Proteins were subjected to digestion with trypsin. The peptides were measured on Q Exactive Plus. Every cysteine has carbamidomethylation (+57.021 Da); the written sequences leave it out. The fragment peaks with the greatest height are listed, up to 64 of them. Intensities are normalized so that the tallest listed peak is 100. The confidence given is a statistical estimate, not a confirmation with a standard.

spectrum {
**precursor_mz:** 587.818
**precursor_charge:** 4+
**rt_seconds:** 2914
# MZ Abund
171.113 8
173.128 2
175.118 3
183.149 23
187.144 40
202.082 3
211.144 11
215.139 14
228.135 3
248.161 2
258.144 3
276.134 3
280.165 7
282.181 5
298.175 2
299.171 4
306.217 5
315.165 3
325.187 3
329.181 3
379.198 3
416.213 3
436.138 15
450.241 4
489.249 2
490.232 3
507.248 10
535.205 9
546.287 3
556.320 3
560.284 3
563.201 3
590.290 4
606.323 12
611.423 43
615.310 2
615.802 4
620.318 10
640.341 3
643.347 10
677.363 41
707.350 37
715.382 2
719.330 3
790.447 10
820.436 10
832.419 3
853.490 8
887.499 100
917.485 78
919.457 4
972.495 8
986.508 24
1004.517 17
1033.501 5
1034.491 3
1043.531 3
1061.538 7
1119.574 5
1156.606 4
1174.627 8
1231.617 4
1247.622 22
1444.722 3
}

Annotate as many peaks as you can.
248.161 = y(2) +TK, 379.198 = y(3) +M, 606.323 = y(5) +VQ, 677.363 = y(6) +A, 790.447 = y(7) +I, 887.499 = y(8) +P, 215.139 = b(2) +TL, 329.181 = b(3) +N, 416.213 = b(4) +S, 972.495 = b(9), 1119.574 = b(10) +F, 560.284 = b(10)^2, 1247.622 = b(11) +Q, 489.249 = y(4)-H2O, 490.232 = y(4)-NH3, 615.310 = b(11)-H2O^2, 615.802 = b(11)-NH3^2, 1444.722 = b(13)-NH3, 187.144 = a(2), 1174.627 = parent^2, 171.113 = internal-AV, 183.149 = internal-PI-CO, 202.082 = internal-NS, 211.144 = internal-PI, 228.135 = internal-LN, 276.134 = internal-FQ, 282.181 = internal-PIA, 299.171 = internal-AVQ, 315.165 = internal-LNS

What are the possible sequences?
* TLNSLEDKAFQLTPIAVQMTK | almost certain, 99%